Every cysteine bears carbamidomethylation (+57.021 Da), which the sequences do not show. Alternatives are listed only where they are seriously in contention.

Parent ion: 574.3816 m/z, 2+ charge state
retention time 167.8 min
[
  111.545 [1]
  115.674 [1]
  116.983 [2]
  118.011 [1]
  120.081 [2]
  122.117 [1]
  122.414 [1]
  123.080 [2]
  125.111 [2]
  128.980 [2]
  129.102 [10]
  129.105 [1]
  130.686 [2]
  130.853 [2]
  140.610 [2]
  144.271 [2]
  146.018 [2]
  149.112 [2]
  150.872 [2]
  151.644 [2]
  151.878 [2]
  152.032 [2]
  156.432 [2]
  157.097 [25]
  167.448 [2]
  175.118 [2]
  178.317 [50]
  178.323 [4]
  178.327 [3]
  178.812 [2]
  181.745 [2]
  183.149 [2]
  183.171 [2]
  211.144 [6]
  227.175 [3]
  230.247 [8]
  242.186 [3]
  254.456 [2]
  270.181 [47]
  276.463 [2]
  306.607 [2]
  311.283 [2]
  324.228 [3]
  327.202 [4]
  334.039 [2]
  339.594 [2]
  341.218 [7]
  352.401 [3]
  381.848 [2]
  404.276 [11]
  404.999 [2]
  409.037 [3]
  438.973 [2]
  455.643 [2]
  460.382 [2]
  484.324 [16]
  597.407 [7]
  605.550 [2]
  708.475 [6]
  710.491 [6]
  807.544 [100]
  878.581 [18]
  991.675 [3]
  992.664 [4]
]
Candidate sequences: {"[Carbamyl]-LLAPLLPVLR": "85%"}
Modifications: carbamylation on the N-terminus | Chemical formula: C55H98N14O12 | Monoisotopic mass: 1146.7489 Da | Precursor error: -0.2 ppm | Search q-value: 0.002 | Observed mass: 1146.749 Da | Stretches of unproven order: P7-L9
Ions assigned:
* 129.10 = a1
* 157.10 = b1
* 175.12 = y1
* 183.15 = internal PL-CO
* 211.14 = internal PL
* 227.18 = internal LL
* 242.19 = a2
* 270.18 = b2
* 324.23 = internal PLL
* 341.22 = b3
* 404.28 = y7++
* 484.32 = y4
* 597.41 = y5
* 710.49 = y6
* 807.54 = y7
* 878.58 = y8

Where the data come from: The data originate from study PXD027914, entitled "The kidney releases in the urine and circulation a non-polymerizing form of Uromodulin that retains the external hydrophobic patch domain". Conditions of this sample: organism: Homo sapiens; method: Orbitrap Fusion Lumos, trypsin digest, EThcD. enzyme=trypsin. Method used for fragmentation: HCD.